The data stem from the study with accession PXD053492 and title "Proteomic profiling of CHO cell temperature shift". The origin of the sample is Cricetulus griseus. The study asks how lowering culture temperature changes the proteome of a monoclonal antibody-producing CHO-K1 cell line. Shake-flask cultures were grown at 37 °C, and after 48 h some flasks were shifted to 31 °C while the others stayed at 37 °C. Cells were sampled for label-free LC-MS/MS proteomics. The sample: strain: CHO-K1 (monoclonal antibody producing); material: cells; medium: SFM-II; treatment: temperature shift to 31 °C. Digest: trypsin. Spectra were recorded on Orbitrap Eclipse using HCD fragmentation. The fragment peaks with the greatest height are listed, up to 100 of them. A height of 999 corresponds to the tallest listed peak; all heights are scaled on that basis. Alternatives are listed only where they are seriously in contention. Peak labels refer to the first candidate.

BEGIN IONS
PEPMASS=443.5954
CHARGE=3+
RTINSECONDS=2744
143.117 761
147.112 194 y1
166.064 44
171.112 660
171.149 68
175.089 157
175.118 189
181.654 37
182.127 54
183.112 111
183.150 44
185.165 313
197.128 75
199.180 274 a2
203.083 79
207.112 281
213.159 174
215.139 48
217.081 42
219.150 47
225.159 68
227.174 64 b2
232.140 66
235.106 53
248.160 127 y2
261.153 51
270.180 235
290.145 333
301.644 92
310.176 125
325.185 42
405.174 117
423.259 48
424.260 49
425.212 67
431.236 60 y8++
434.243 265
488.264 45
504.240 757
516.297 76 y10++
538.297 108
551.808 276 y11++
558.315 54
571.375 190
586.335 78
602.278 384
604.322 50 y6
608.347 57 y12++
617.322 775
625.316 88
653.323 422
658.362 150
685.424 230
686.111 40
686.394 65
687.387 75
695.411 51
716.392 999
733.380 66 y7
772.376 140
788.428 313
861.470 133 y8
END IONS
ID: LLAAVKEDAAVTK [probable, 90%]
Modified residues: none | Monoisotopic mass: 1327.7711 Da | Error: -5.1 ppm | Intensity explained: 12% | Backbone bonds with an ion: 8 of 12 | Measured neutral mass: 1327.764 Da